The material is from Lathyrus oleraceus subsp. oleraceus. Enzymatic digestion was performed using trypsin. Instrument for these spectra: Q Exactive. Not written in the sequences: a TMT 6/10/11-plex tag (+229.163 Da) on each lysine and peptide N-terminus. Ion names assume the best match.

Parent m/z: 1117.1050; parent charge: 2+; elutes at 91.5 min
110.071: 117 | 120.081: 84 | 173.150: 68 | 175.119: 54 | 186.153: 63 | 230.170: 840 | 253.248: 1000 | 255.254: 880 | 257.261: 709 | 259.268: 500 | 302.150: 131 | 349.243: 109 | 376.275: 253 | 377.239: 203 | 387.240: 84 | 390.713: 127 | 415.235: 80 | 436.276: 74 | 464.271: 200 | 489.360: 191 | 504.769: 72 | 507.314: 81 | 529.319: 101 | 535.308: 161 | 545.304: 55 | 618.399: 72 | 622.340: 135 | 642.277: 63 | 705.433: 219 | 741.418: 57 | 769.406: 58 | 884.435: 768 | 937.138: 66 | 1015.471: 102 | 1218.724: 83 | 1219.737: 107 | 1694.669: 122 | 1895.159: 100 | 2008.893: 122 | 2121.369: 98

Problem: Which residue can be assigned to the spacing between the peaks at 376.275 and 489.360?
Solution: Observed difference: 113.085. Matching residue: leucine or isoleucine (L/I). Residue mass: 113.084.

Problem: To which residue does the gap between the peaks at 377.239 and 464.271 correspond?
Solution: Observed difference: 87.032. Matching residue: serine (S). Residue mass: 87.032.

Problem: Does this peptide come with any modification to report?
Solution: No, there is none to report.

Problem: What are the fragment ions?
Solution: 120.081 -> imm F | 230.170 -> whole tag | 302.150 -> int(PGF) | 349.243 -> a1 | 376.275 -> y1 | 377.239 -> b1 | 415.235 -> int(PGFL) | 436.276 -> a2 | 464.271 -> b2 | 489.360 -> y2 | 507.314 -> a3 | 535.308 -> b3 | 618.399 -> y3 | 622.340 -> b4 | 705.433 -> y4 | 741.418 -> a5 | 769.406 -> b5 | 884.435 -> b6 | 1015.471 -> b7 | 1218.724 -> y9 | 1219.737 -> y9+i

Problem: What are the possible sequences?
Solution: FSASFDMPGFLVSELK
Confidence: 0.99

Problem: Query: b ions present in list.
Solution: b1, b2, b3, b4, b5, b6 and b7.